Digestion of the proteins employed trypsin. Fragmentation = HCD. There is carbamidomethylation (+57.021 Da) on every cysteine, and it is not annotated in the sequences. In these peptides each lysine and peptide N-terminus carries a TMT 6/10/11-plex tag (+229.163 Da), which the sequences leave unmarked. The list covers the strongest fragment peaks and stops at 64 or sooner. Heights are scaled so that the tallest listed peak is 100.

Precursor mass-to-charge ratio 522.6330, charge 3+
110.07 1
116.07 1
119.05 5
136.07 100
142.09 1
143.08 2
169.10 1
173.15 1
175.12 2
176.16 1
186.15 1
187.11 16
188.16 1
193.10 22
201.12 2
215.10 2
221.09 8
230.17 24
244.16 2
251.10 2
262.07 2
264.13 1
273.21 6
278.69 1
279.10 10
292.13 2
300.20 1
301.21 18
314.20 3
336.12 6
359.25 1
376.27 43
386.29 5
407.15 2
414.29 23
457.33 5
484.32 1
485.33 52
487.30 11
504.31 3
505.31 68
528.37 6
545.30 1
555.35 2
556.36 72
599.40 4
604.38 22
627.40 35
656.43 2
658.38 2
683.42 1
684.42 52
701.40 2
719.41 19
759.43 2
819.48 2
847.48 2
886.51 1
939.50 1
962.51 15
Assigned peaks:
376.27: y1 +K
505.31: y2 +E
604.38: y3 +V
719.41: y4 +D
939.50: y6 +GY
301.21: b1 +A
414.29: b2 +L
485.33: b3 +A
556.36: b4 +A
627.40: b5 +A
684.42: b6 +G
847.48: b7 +Y
962.51: b8 +D
359.25: y1-NH3
487.30: y2-H2O
244.16: y2-H2O++
701.40: y4-H2O
273.21: a1
386.29: a2
457.33: a3
528.37: a4
599.40: a5
656.43: a6
819.48: a7
143.08: internal-AA
187.11: internal-DV-CO
193.10: internal-GY-CO
215.10: internal-DV
221.09: internal-GY
251.10: internal-YD-CO
279.10: internal-YD
292.13: internal-AGY
336.12: internal-GYD
407.15: internal-AGYD
136.07: imm Y
230.17: tag ion
Hits:
* ALAAAGYDVEK, probability 0.99
Modified residues: only the fixed ones
Chemical formula: C65[13C]8H118N14[15N]2O21
Calculated monoisotopic mass: 1564.8867 Da
Precursor mass error: -6.0 ppm
Explained intensity: 94%
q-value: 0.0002
Precursor neutral mass: 1564.877 Da
Order not shown by the fragments: none